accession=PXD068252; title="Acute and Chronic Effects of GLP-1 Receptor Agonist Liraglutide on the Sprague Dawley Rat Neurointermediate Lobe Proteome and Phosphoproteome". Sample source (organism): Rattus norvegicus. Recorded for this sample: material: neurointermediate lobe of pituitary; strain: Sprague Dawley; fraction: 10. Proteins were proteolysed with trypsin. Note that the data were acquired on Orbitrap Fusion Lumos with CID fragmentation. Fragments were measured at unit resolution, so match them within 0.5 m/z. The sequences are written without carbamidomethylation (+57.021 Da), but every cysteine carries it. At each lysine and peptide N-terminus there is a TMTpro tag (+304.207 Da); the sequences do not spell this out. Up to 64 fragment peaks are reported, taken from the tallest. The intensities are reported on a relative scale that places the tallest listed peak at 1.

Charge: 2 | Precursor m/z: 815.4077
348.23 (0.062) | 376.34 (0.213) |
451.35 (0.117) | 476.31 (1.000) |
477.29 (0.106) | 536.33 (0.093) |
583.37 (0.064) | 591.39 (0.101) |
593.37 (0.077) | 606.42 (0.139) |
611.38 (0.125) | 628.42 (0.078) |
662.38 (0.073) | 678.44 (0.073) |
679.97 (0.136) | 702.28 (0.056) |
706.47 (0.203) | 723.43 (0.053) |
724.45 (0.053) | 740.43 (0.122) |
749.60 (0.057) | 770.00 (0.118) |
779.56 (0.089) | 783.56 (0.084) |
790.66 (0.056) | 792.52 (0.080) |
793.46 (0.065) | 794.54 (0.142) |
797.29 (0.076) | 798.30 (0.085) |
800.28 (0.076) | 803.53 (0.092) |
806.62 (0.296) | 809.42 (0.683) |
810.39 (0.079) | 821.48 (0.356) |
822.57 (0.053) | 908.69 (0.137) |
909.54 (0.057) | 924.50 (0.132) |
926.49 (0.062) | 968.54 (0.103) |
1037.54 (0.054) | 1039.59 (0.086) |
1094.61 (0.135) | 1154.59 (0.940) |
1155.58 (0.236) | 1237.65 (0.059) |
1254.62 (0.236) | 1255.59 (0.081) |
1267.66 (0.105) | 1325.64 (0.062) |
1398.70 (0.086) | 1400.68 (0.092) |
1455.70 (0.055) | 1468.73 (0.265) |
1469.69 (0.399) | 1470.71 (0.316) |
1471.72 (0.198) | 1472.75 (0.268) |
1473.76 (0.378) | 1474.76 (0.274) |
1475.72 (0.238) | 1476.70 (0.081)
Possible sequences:
* ACGLN(+0.98)FADLMGR	99%
PTMs: deamidation on N5
Calculated mass: 1628.7975 Da
Precursor mass error: +2.0 ppm
Explained intensity: 56%
Protein: Synaptic vesicle membrane protein VAT-1 homolog (Vat1, Q3MIE4)
Organism: Rattus norvegicus
Order not fixed by the main ion series: none
Annotation: [(348.23, "a1+"), (376.34, "b1+"), (476.31, "y4+"), (477.29, "y4+ iso1"), (536.33, "b2+"), (591.39, "y5+"), (593.37, "b3+"), (662.38, "y6+"), (678.44, "a4+"), (706.47, "b4+"), (792.52, "y7-NH3+"), (803.53, "b5-H2O+"), (806.62, "parent-H2O++"), (809.42, "y7+"), (810.39, "y7+ iso1"), (821.48, "b5+"), (822.57, "b5+ iso1"), (924.50, "y8+"), (968.54, "b6+"), (1037.54, "y9+"), (1039.59, "b7+"), (1094.61, "y10+"), (1154.59, "b8+"), (1155.58, "b8+ iso1"), (1237.65, "y11-NH3+"), (1254.62, "y11+"), (1255.59, "y11+ iso1"), (1267.66, "b9+"), (1398.70, "b10+"), (1455.70, "b11+")]